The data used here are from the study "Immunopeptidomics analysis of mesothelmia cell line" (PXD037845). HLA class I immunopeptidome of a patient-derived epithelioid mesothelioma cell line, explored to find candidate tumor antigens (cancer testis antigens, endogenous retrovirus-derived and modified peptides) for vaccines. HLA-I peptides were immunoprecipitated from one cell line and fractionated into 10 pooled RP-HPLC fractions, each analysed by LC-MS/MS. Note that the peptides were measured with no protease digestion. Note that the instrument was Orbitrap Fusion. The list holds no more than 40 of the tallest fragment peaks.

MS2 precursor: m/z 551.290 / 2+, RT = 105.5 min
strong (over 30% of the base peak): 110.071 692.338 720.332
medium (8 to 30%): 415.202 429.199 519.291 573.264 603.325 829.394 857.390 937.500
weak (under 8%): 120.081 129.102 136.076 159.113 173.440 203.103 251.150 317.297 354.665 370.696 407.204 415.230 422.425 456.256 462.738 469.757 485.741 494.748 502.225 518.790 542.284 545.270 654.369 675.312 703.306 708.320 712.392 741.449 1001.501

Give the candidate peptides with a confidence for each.
RESEAFHLI (firm)

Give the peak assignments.
110.07 imm. H; 120.08 imm. F; 251.15 internal-HL; 429.20 b7 2+; 485.74 b8 2+; 502.23 b4; 542.28 precursor-H2O 2+; 545.27 a5; 573.26 b5; 692.34 a6; 703.31 b6-NH3; 720.33 b6; 829.39 a7; 857.39 b7